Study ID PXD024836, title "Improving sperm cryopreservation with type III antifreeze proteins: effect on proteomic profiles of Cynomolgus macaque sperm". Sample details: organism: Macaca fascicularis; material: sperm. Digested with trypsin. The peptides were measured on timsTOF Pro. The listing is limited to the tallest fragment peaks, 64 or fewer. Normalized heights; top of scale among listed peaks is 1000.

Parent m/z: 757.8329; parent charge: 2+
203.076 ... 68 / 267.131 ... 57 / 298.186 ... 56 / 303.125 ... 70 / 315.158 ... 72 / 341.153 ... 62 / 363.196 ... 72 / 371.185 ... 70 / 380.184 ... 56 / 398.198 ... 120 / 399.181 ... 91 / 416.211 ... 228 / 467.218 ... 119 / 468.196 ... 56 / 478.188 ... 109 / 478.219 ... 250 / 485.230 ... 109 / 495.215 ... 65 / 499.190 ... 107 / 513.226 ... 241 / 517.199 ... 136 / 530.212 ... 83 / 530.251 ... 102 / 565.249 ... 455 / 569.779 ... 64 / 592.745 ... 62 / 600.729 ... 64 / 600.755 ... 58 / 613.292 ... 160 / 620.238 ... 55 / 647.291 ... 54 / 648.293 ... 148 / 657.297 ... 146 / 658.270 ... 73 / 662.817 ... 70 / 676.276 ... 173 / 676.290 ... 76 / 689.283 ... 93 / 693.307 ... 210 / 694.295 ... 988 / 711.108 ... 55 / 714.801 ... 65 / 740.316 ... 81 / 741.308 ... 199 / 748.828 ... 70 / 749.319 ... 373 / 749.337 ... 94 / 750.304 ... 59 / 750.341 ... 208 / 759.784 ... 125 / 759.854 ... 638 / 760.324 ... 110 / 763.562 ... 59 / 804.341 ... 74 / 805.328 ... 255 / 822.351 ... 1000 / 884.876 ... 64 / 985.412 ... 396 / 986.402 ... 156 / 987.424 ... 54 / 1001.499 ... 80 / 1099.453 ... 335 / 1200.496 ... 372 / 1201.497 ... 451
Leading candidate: SNLTNYQESN(deam)TSR
Match probability: 98%
Competing matches: none close
PTMs: deamidation on N10 | Calculated mass: 1513.6645 Da | Precursor mass error: -8.7 ppm | Matched intensity: 64% | Bond coverage: 9 of 12 | Measured neutral mass: 1513.651 Da | Residues whose order the peaks leave open: S1-N2, T11-R13
Annotation:
m/z 315.158: b3
m/z 363.196: y3
m/z 398.198: b4-H2O
m/z 399.181: b4-NH3
m/z 416.211: b4
m/z 478.219: y4
m/z 513.226: b5-NH3
m/z 530.251: b5
m/z 565.249: y5
m/z 600.755: y10 2+
m/z 648.293: y11-H2O 2+
m/z 657.297: y11 2+
m/z 676.276: y6-H2O
m/z 676.290: b6-NH3
m/z 693.307: b6
m/z 694.295: y6
m/z 748.828: prec-H2O 2+
m/z 749.319: prec-NH3 2+
m/z 749.337: prec-H2O 2+ 13C
m/z 804.341: b7-NH3
m/z 805.328: y7-NH3
m/z 822.351: y7
m/z 985.412: y8
m/z 1099.453: y9
m/z 1200.496: y10
m/z 1201.497: y10 13C